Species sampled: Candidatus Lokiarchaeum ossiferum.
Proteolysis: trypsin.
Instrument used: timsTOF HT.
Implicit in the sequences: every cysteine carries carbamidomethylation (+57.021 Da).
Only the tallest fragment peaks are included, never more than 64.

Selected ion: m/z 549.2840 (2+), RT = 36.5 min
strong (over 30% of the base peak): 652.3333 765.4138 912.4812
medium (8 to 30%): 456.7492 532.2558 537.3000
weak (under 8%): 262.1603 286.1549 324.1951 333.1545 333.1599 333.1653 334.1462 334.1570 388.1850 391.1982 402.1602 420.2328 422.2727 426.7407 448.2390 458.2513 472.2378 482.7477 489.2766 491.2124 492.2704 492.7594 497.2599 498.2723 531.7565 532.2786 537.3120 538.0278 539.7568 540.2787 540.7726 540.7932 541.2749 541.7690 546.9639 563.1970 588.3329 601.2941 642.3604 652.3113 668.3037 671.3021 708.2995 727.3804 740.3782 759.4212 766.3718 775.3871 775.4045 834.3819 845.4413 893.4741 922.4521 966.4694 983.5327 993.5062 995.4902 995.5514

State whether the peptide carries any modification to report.
No modification to report.

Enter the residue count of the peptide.
It contains 9 residues.

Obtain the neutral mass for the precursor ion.
1096.553 Da, calculated as (m/z − 1.00728) × 2.

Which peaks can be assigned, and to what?
333.15 is b3, 391.20 is int(DFK), 422.27 is y3, 448.24 is y7-NH3 2+, 456.75 is y7 2+, 491.21 is int(FLDD), 492.27 is y8 2+, 537.30 is y4, 540.28 is precursor-H2O 2+, 540.77 is precursor-NH3 2+, 652.33 is y5, 765.41 is y6, 912.48 is y7, 983.53 is y8

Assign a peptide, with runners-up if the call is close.
NAFLDDFKK
Confidence in the match: high, 99%

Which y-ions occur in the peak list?
y3, y4, y5, y6, y7 and y8.

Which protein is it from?
Transcription regulator TrmB N-terminal domain-containing protein (NEF87_000855, A0ABY6HMF9), residues 867 to 875.

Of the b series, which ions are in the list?
b3.

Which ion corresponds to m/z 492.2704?
The peak at m/z 492.2704 comes from y8 2+, that is, the last 8 residues (AFLDDFKK), charge 2+.